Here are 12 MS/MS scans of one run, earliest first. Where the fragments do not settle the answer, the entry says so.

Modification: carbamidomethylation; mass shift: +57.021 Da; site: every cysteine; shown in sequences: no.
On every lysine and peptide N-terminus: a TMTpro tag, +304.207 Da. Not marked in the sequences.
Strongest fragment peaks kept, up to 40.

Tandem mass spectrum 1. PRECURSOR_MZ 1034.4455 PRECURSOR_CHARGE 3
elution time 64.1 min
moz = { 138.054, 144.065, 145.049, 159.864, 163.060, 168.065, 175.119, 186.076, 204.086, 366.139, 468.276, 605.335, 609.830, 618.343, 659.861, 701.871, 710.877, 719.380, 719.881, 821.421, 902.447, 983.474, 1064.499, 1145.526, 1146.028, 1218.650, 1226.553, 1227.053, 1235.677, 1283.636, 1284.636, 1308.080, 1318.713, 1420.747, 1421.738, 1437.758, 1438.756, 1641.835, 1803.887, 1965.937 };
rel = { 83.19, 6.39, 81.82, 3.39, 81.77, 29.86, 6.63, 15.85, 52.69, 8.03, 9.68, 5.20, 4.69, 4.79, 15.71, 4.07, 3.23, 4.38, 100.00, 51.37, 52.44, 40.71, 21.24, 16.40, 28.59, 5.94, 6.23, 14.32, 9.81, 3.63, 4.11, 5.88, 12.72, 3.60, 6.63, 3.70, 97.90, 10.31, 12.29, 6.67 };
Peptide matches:
1. YHN[+1864.6342]QTLR selected as M+1 - 90%
Theoretical neutral mass: 3099.3085 Da
Share of listed intensity explained: 67%
Species: Homo sapiens
Measured neutral mass: 3100.315 Da (M+1 peak)
Ions assigned:
| m/z | ion |
|---|---|
| 719.88 | Y1(2+) |
| 1438.76 | Y1 |
| 138.05 | HexNAc fragment |
| 204.09 | HexNAc |
| 902.45 | Y3(2+) |
| 821.42 | Y2(2+) |
| 983.47 | Y4(2+) |
| 168.07 | HexNAc-2H2O |
| 1064.50 | Y5(2+) |
| 186.08 | HexNAc-H2O |
| 1803.89 | Y3 |
| 1641.84 | Y2 |
| 1235.68 | Y0 |
| 468.28 | b1 |
| 366.14 | HexHexNAc |
| 1965.94 | Y4 |
| 175.12 | y1 |
| 144.07 | HexNAc fragment |
| 605.34 | b2 |
| 618.34 | Y0(2+) |
| 719.38 | b3 |

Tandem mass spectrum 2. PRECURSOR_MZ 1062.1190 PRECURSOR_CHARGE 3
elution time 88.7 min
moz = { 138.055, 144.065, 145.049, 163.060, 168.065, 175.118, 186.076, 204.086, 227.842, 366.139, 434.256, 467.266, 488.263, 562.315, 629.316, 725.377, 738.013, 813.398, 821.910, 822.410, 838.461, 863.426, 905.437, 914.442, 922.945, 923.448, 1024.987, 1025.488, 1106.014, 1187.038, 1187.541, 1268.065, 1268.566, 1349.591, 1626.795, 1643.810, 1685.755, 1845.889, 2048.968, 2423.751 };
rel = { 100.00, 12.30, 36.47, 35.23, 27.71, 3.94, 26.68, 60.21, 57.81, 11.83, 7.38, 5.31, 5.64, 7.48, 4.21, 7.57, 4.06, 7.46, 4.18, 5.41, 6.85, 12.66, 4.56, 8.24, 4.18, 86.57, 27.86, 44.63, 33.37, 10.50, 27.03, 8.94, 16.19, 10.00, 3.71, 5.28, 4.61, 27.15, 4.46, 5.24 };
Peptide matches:
1. EQYIHEN[+1540.5285]YSR selected as M+1 - 90%
Theoretical neutral mass: 3182.3357 Da
Share of listed intensity explained: 73%
Species: Homo sapiens
Measured neutral mass: 3183.335 Da (M+1 peak)
Ions assigned:
| m/z | ion |
|---|---|
| 138.06 | HexNAc fragment |
| 923.45 | Y1(2+) |
| 204.09 | HexNAc |
| 1025.49 | Y2(2+) M+1 |
| 1106.01 | Y3(2+) |
| 1024.99 | Y2(2+) |
| 168.07 | HexNAc-2H2O |
| 1845.89 | Y1 |
| 1187.54 | Y4(2+) M+1 |
| 186.08 | HexNAc-H2O |
| 1268.57 | Y5(2+) M+1 |
| 144.07 | HexNAc fragment |
| 366.14 | HexHexNAc |
| 1187.04 | Y4(2+) |
| 1268.07 | Y5(2+) |
| 725.38 | b3 |
| 562.32 | b2 |
| 434.26 | b1 |
| 838.46 | b4 |
| 488.26 | b5(2+) |
| 822.41 | Y0(2+) M+1 |
| 2048.97 | Y2 |
| 821.91 | Y0(2+) |
| 175.12 | y1 |

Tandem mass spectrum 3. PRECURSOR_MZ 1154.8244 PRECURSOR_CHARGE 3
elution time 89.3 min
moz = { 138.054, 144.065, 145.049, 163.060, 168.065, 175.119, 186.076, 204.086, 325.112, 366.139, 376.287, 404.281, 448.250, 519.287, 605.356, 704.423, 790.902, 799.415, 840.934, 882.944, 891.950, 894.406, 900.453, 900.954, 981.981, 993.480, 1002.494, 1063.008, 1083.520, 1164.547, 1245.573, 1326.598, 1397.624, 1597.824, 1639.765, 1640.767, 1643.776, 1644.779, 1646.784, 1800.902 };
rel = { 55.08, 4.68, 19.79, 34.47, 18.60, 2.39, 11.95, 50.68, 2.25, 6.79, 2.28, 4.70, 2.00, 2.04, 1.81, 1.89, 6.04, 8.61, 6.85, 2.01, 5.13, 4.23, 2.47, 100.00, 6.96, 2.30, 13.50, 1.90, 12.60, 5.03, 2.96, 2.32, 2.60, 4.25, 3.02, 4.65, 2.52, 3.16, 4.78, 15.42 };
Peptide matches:
1. VSN[+1864.6342]VSCQASVSR - 90%
Theoretical neutral mass: 3461.4556 Da
Share of listed intensity explained: 75%
Species: Homo sapiens
Measured neutral mass: 3461.451 Da
Ions assigned:
| m/z | ion |
|---|---|
| 900.95 | Y1(2+) |
| 138.05 | HexNAc fragment |
| 204.09 | HexNAc |
| 168.07 | HexNAc-2H2O |
| 1800.90 | Y1 |
| 1002.49 | Y2(2+) |
| 1083.52 | Y3(2+) |
| 186.08 | HexNAc-H2O |
| 799.42 | Y0(2+) |
| 366.14 | HexHexNAc |
| 1164.55 | Y4(2+) |
| 404.28 | b1 |
| 144.07 | HexNAc fragment |
| 1597.82 | Y0 |
| 894.41 | y8 |
| 1245.57 | Y5(2+) |
| 175.12 | y1 |
| 993.48 | y9 |
| 376.29 | a1 |
| 519.29 | y5 |
| 448.25 | y4 |
| 704.42 | b4 |
| 605.36 | b3 |

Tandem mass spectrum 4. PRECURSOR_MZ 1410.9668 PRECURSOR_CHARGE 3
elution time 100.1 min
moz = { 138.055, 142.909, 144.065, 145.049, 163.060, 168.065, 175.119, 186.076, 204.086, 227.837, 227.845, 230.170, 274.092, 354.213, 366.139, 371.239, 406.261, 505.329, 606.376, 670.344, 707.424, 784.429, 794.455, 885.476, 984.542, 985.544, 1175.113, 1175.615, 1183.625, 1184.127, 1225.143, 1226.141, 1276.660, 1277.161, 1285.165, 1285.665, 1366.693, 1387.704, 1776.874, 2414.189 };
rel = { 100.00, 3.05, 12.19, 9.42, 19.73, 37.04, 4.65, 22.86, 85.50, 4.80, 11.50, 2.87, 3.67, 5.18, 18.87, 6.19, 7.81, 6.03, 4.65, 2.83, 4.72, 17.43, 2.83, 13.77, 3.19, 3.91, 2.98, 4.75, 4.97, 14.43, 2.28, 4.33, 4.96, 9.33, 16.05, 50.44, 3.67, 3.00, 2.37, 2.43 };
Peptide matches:
1. TVTTSGTTN[+1864.6342]NTVTPTSQPVR - 90%
Theoretical neutral mass: 4229.8751 Da
Share of listed intensity explained: 70%
Species: Homo sapiens
Measured neutral mass: 4229.879 Da
Ions assigned:
| m/z | ion |
|---|---|
| 138.06 | HexNAc fragment |
| 204.09 | HexNAc |
| 168.07 | HexNAc-2H2O |
| 186.08 | HexNAc-H2O |
| 366.14 | HexHexNAc |
| 784.43 | y7 |
| 1285.17 | Y1(2+) |
| 885.48 | y8 |
| 144.07 | HexNAc fragment |
| 406.26 | b1 |
| 371.24 | y3 |
| 505.33 | b2 |
| 354.21 | y3-17 |
| 1183.63 | Y0(2+) |
| 707.42 | b4 |
| 175.12 | y1 |
| 606.38 | b3 |
| 985.54 | y9 M+1 |
| 984.54 | y9 |
| 794.46 | b5 |
| 670.34 | y6-17 |

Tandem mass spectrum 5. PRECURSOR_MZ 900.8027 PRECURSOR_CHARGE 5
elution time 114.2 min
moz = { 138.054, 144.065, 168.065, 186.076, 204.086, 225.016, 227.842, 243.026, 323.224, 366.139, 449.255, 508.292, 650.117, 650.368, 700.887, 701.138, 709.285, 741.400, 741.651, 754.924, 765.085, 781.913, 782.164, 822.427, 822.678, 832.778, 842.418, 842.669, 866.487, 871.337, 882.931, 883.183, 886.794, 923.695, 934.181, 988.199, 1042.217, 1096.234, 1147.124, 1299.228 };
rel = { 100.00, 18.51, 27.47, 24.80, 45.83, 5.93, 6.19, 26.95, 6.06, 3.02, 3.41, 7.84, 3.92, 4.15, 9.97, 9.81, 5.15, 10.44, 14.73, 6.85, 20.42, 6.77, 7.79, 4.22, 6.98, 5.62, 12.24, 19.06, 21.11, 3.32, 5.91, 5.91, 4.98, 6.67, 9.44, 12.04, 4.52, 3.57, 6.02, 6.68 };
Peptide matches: not identified
Measured neutral mass: 4498.977 Da

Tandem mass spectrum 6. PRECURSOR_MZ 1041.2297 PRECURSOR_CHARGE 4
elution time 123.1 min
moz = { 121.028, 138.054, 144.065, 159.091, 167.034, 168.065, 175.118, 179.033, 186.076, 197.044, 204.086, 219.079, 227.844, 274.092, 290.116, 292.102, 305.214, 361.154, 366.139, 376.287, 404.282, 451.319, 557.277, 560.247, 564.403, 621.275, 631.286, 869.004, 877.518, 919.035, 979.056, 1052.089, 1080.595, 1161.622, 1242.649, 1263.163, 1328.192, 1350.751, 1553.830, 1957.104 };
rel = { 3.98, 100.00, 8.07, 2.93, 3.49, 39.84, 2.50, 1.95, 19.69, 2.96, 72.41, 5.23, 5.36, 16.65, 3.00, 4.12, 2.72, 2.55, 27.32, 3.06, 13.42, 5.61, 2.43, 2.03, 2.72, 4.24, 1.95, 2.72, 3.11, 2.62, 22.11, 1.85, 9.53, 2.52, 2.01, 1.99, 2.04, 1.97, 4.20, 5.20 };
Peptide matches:
1. VPGNQTSTTLK carrying about 2408 Da of N-glycan of unsettled composition - 90%
Measured neutral mass: 4160.890 Da
Ions assigned:
| m/z | ion |
|---|---|
| 138.05 | HexNAc fragment |
| 204.09 | HexNAc |
| 168.07 | HexNAc-2H2O |
| 366.14 | HexHexNAc |
| 979.06 | Y1(2+) |
| 186.08 | HexNAc-H2O |
| 274.09 | NeuAc-H2O |
| 404.28 | b1 |
| 1080.60 | Y2(2+) |
| 144.07 | HexNAc fragment |
| 451.32 | y1 |
| 1957.10 | Y1 |
| 292.10 | NeuAc |
| 877.52 | Y0(2+) |
| 376.29 | a1 |
| 305.21 | whole tag |
| 564.40 | y2 |
| 1161.62 | Y3(2+) |
| 1242.65 | Y4(2+) |
| 1350.75 | y10 |

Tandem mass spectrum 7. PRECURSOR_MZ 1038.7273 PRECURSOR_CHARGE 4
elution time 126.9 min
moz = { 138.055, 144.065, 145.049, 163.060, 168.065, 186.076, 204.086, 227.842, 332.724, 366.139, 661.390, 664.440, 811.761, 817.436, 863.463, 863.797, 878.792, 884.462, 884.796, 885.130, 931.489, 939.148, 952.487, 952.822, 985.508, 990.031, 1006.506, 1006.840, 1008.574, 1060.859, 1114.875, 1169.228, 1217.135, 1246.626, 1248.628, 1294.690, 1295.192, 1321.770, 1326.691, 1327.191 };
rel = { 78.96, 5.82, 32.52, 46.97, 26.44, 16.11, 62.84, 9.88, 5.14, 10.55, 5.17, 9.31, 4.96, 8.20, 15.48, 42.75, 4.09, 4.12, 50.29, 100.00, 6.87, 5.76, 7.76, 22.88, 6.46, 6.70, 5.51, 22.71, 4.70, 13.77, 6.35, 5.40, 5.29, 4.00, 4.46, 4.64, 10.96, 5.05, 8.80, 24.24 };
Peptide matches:
1. N[+1702.5813]M[+15.9949]SFVNDLTVTQDGRK - 90%
Theoretical neutral mass: 4150.8741 Da
Share of listed intensity explained: 62%
Species: Homo sapiens
Measured neutral mass: 4150.880 Da
Ions assigned:
| m/z | ion |
|---|---|
| 885.13 | Y1(3+) M+1 |
| 138.06 | HexNAc fragment |
| 204.09 | HexNAc |
| 884.80 | Y1(3+) |
| 168.07 | HexNAc-2H2O |
| 1327.19 | Y1(2+) M+1 |
| 952.82 | Y2(3+) M+1 |
| 186.08 | HexNAc-H2O |
| 366.14 | HexHexNAc |
| 664.44 | y3 |
| 1326.69 | Y1(2+) |
| 952.49 | Y2(3+) |
| 144.07 | HexNAc fragment |
| 1006.51 | Y3(3+) |
| 661.39 | y9(2+) |
| 332.72 | y3(2+) |
| 1321.77 | y9 |
| 1008.57 | y6 |

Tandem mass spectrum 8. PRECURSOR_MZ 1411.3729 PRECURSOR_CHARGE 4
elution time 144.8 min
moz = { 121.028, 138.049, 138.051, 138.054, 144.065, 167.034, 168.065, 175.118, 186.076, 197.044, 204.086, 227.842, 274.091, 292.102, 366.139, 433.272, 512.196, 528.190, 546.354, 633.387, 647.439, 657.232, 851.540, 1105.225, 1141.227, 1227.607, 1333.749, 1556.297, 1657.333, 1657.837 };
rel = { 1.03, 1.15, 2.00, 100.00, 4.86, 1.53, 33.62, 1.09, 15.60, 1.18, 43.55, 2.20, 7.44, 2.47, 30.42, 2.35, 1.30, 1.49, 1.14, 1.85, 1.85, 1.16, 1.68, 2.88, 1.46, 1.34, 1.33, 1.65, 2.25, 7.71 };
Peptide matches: unknown
Measured neutral mass: 5641.462 Da

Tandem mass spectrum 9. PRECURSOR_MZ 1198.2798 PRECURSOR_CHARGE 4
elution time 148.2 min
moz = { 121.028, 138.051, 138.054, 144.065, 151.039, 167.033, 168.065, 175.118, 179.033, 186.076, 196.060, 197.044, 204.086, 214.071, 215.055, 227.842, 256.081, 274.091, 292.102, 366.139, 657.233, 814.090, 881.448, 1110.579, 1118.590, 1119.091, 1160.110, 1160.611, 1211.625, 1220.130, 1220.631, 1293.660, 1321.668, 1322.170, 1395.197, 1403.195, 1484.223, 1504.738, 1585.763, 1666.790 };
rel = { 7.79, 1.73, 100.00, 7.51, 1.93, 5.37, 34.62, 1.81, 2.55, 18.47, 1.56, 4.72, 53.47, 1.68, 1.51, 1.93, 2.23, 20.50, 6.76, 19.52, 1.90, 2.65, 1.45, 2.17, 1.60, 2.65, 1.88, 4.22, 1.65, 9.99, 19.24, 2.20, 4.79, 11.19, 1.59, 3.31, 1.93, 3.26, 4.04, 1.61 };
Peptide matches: no reliable match
Measured neutral mass: 4789.090 Da

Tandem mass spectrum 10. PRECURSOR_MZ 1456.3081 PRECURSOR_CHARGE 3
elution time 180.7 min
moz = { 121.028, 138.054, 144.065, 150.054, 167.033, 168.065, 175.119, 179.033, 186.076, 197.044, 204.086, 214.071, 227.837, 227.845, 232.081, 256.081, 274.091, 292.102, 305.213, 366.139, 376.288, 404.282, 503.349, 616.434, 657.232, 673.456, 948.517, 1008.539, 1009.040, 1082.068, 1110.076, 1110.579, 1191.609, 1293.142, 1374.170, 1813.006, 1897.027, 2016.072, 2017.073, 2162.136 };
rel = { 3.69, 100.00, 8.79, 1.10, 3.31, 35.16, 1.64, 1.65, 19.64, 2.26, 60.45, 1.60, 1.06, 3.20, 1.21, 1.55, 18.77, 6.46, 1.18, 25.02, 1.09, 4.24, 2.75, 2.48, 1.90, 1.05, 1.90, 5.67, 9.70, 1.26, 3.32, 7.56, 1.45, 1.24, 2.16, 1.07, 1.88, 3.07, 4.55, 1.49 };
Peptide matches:
1. VVLGAN[+2553.9097]GTYSCLVR - 90%
Theoretical neutral mass: 4365.8986 Da
Share of listed intensity explained: 91%
Species: Homo sapiens
Measured neutral mass: 4365.902 Da
Ions assigned:
| m/z | ion |
|---|---|
| 138.05 | HexNAc fragment |
| 204.09 | HexNAc |
| 168.07 | HexNAc-2H2O |
| 366.14 | HexHexNAc |
| 186.08 | HexNAc-H2O |
| 274.09 | NeuAc-H2O |
| 1009.04 | Y1(2+) M+1 |
| 144.07 | HexNAc fragment |
| 1110.58 | Y2(2+) M+1 |
| 292.10 | NeuAc |
| 1008.54 | Y1(2+) |
| 2017.07 | Y1 M+1 |
| 404.28 | b1 |
| 1110.08 | Y2(2+) |
| 2016.07 | Y1 |
| 503.35 | b2 |
| 616.43 | b3 |
| 657.23 | HexHexNAcNeuAc |
| 175.12 | y1 |
| 2162.14 | Y1+Fuc |
| 305.21 | whole tag |
| 376.29 | a1 |
| 1813.01 | Y0 |
| 673.46 | b4 |

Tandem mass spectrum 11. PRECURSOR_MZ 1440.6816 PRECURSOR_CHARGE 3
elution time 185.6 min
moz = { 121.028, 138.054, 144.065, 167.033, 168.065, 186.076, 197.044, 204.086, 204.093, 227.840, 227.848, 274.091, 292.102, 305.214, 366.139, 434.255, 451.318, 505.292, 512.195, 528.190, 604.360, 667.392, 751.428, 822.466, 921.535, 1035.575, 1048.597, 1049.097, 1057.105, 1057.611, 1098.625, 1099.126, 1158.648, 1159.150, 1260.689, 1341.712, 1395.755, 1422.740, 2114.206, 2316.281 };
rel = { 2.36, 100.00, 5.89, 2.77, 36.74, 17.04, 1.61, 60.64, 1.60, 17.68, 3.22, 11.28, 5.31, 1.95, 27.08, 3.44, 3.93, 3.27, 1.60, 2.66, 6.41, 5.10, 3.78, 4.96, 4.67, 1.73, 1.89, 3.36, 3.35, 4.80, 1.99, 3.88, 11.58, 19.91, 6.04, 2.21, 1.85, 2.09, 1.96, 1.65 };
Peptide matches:
1. EAVFAVNALNISEK, glycosylated (about 2206 Da of glycan, composition uncertain), taking the precursor as the M+1 isotope peak - 90%
Measured neutral mass: 4319.023 Da
Ions assigned:
| m/z | ion |
|---|---|
| 138.05 | HexNAc fragment |
| 204.09 | HexNAc |
| 168.07 | HexNAc-2H2O |
| 366.14 | HexHexNAc |
| 1159.15 | Y1(2+) M+1 |
| 186.08 | HexNAc-H2O |
| 1158.65 | Y1(2+) |
| 274.09 | NeuAc-H2O |
| 604.36 | b3 |
| 144.07 | HexNAc fragment |
| 292.10 | NeuAc |
| 667.39 | y3 |
| 822.47 | b5 |
| 1057.61 | Y0(2+) M+1 |
| 921.54 | b6 |
| 451.32 | y1 |
| 751.43 | b4 |
| 434.26 | b1 |
| 1057.11 | Y0(2+) |
| 505.29 | b2 |
| 528.19 | Hex2HexNAc |
| 305.21 | whole tag |
| 1035.58 | b7 |
| 2316.28 | Y1 |
| 512.20 | HexHexNAcFuc |

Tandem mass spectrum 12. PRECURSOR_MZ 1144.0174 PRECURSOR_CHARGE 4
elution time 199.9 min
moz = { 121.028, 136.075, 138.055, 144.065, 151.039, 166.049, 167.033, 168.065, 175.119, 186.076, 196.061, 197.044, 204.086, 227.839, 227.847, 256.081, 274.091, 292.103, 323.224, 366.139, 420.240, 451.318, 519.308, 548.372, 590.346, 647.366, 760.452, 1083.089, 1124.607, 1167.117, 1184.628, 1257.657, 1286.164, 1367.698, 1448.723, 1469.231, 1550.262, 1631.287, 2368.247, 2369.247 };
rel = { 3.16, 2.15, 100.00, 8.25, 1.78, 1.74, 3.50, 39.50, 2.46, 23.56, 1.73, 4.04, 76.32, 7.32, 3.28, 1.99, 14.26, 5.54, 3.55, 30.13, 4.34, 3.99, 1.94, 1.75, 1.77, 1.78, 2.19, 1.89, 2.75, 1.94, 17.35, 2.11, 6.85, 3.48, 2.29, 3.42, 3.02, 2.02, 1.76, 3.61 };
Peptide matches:
1. DVAGLSQELLNTSASLSR carrying about 2408 Da of N-glycan of unsettled composition - 90%
Measured neutral mass: 4572.040 Da
Ions assigned:
| m/z | ion |
|---|---|
| 138.06 | HexNAc fragment |
| 204.09 | HexNAc |
| 168.07 | HexNAc-2H2O |
| 366.14 | HexHexNAc |
| 186.08 | HexNAc-H2O |
| 1184.63 | Y1(2+) |
| 274.09 | NeuAc-H2O |
| 144.07 | HexNAc fragment |
| 1286.16 | Y2(2+) |
| 292.10 | NeuAc |
| 420.24 | b1 |
| 2369.25 | Y1 M+1 |
| 175.12 | y1 |
| 760.45 | b5 |
| 519.31 | b2 |
| 1083.09 | Y0(2+) |
| 647.37 | b4 |
| 590.35 | b3 |
| 2368.25 | Y1 |

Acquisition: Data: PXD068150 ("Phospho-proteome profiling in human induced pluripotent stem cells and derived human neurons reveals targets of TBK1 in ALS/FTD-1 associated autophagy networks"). This one is from Homo sapiens. The digesting enzyme was trypsin. Precursors were fragmented using HCD.